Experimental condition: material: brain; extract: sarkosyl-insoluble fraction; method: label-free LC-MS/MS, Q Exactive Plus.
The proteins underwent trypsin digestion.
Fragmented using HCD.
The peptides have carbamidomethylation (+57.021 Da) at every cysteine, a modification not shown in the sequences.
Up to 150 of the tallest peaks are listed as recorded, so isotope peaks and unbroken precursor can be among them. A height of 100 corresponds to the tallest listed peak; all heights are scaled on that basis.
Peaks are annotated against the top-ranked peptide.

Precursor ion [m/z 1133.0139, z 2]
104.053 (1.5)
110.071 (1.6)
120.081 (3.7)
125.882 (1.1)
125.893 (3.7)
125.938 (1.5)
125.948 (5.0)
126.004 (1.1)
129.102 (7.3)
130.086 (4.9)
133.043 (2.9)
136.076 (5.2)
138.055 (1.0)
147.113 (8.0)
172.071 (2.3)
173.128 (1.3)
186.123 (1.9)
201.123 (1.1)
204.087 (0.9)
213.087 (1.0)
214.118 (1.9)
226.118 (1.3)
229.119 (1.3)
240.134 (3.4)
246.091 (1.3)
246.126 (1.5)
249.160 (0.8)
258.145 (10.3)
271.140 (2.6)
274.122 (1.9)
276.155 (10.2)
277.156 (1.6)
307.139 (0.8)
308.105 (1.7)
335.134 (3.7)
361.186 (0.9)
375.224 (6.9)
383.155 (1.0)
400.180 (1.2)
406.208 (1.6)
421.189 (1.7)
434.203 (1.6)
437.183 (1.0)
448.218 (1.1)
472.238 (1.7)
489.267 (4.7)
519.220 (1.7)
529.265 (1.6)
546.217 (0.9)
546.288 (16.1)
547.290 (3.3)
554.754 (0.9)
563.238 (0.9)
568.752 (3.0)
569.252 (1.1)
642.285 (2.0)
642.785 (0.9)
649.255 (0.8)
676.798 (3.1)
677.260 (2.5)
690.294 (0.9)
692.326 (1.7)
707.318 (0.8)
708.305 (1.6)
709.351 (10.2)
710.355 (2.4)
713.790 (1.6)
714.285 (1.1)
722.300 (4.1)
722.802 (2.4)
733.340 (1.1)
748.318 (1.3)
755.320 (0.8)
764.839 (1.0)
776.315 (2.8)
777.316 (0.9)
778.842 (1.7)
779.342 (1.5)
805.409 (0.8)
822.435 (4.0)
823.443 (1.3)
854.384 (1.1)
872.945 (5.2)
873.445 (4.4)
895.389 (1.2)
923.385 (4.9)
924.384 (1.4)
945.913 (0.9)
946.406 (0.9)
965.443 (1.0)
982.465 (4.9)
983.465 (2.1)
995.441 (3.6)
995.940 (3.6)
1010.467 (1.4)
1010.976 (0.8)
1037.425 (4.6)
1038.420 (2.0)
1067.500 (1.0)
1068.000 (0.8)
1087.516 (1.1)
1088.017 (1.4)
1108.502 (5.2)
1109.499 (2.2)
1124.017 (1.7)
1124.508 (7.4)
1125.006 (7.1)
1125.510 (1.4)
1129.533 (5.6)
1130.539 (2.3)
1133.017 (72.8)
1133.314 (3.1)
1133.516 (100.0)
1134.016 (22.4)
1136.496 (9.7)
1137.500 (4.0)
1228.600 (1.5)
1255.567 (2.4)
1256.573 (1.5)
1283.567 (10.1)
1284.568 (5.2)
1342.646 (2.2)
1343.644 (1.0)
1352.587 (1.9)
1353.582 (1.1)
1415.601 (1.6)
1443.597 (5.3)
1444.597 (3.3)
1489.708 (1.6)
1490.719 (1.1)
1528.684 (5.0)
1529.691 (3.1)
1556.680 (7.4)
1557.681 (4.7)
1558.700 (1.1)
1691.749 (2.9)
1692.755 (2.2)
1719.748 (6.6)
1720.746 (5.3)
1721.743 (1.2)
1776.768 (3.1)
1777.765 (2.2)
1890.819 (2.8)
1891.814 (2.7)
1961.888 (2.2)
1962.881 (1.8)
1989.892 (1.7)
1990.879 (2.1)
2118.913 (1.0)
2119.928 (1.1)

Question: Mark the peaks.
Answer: 104.053: imm M | 120.081: imm F | 129.102: y1-H2O | 130.086: y1-NH3 | 133.043: imm C(cam) | 136.076: imm Y | 147.113: y1 | 172.071: int. GN | 186.123: int. NV-CO | 201.123: int. VE-CO | 214.118: int. NV | 229.119: int. VE | 246.091: b2 | 246.126: int. CL-CO | 249.160: int. LY-CO | 258.145: y2-H2O | 271.140: int. GNV | 274.122: int. CL | 276.155: y2 | 277.156: int. LY | 308.105: int. FC | 335.134: int. YGN | 361.186: int. VFN | 375.224: y3 | 400.180: int. GNVE | 421.189: int. FCL | 434.203: int. YGNV | 437.183: int. CLY | 448.218: int. LYGN | 472.238: y4-NH3 | 489.267: y4 | 529.265: y5-NH3 | 546.288: y5 | 547.290: y5 M+1 | 568.752: b9++ | 569.252: b9++ M+1 | 642.285: b10++ | 642.785: b10++ M+1 | 692.326: y6-NH3 | 709.351: y6 | 710.355: y6 M+1 | 713.790: b11-NH3++ | 722.300: b11++ | 722.802: b11++ M+1 | 748.318: a6 | 776.315: b6 | 777.316: b6 M+1 | 778.842: b12++ | 779.342: b12++ M+1 | 805.409: y7-NH3 | 822.435: y7 | 823.443: y7 M+1 | 872.945: y14++ | 873.445: y14++ M+1 | 895.389: a7 | 923.385: b7 | 924.384: b7 M+1 | 945.913: b15++ | 965.443: y8-NH3 | 982.465: y8 | 983.465: y8 M+1 | 995.441: b16++ | 995.940: b16++ M+1 | 1010.467: y16++ | 1010.976: y16++ M+1 | 1037.425: b8 | 1038.420: b8 M+1 | 1067.500: y17++ | 1068.000: y17++ M+1 | 1108.502: a9 | 1109.499: a9 M+1 | 1124.017: precursor-H2O++ | 1124.508: precursor-NH3++ | 1125.006: precursor-NH3++ M+1 | 1125.510: precursor-NH3++ M+2 | 1129.533: y9 | 1130.539: y9 M+1 | 1133.017: precursor++ | 1133.516: precursor++ M+1 | 1134.016: precursor++ M+2 | 1136.496: b9 | 1137.500: b9 M+1 | 1228.600: y10 | 1255.567: a10 | 1256.573: a10 M+1 | 1283.567: b10 | 1284.568: b10 M+1 | 1342.646: y11 | 1343.644: y11 M+1 | 1415.601: a11 | 1443.597: b11 | 1444.597: b11 M+1 | 1489.708: y12 | 1490.719: y12 M+1 | 1528.684: a12 | 1529.691: a12 M+1 | 1556.680: b12 | 1557.681: b12 M+1 | 1691.749: a13 | 1692.755: a13 M+1 | 1719.748: b13 | 1720.746: b13 M+1 | 1721.743: b13 M+2 | 1776.768: b14 | 1777.765: b14 M+1 | 1890.819: b15 | 1891.814: b15 M+1 | 1961.888: a16 | 1962.881: a16 M+1 | 1989.892: b16 | 1990.879: b16 M+1 | 2118.913: b17 | 2119.928: b17 M+1

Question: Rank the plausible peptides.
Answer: MNCDRVFNVFCLYGNVEK (0.99)

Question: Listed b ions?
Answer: b2, b6, b7, b8, b9, b10, b11, b12, b13, b14, b15, b16 and b17.

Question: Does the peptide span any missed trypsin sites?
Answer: 1, after R5.